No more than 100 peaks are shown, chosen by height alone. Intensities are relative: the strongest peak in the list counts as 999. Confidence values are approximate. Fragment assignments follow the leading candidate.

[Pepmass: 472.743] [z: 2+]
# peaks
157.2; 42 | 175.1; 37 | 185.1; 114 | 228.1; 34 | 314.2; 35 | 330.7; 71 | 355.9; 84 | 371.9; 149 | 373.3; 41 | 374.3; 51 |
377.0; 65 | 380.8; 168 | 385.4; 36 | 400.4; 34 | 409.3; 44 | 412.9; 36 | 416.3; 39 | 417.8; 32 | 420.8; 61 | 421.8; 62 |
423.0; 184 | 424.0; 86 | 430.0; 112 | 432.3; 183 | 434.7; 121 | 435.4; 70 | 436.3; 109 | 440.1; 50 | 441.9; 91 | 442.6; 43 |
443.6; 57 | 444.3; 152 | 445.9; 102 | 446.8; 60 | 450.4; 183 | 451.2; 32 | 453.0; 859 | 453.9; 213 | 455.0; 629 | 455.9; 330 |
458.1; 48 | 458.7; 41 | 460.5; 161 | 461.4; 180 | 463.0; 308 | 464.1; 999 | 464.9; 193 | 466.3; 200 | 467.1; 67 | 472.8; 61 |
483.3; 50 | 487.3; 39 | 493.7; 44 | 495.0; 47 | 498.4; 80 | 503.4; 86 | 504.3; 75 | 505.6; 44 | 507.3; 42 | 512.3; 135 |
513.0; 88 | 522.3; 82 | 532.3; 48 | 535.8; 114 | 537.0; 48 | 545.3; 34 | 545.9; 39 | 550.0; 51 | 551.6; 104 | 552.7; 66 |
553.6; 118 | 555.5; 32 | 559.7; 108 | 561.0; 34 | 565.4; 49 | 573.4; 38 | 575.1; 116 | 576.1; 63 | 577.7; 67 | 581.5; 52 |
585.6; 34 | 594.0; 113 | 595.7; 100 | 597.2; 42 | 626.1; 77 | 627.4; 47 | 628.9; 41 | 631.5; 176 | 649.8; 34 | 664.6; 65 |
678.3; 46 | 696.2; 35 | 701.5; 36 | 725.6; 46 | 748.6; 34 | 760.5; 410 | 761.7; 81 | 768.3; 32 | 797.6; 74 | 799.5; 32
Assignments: 175.1 (y1) | 432.3 (y3) | 503.4 (y4) | 631.5 (y5) | 760.5 (y6) | 380.8 (y6^2) | 185.1 (b2) | 314.2 (b3) | 464.1 (precursor-H2O^2) | 761.7 (y6 M+1)
Top candidate: AIEQAEQR
Conf.: 85%
Runners-up: anything else - 15%
Mods: none
Molecular formula: C38H65N13O15
Explained intensity: 21%
Cleavages seen: 5 of 7
Neutral mass: 943.471 Da

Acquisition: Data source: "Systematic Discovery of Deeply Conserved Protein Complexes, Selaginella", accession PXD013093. In terms of species, the sample is from Selaginella moellendorffii. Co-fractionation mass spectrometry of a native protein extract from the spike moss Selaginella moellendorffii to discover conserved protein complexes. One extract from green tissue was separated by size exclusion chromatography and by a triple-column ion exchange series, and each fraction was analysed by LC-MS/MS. The sample: run type: fraction series; material: green tissue; extract: native protein extract, size exclusion chromatography; fraction: SEC fraction 04. Digested with trypsin. Data acquired on Orbitrap Fusion Lumos. Fragments were measured at unit resolution, so match them within 0.5 m/z.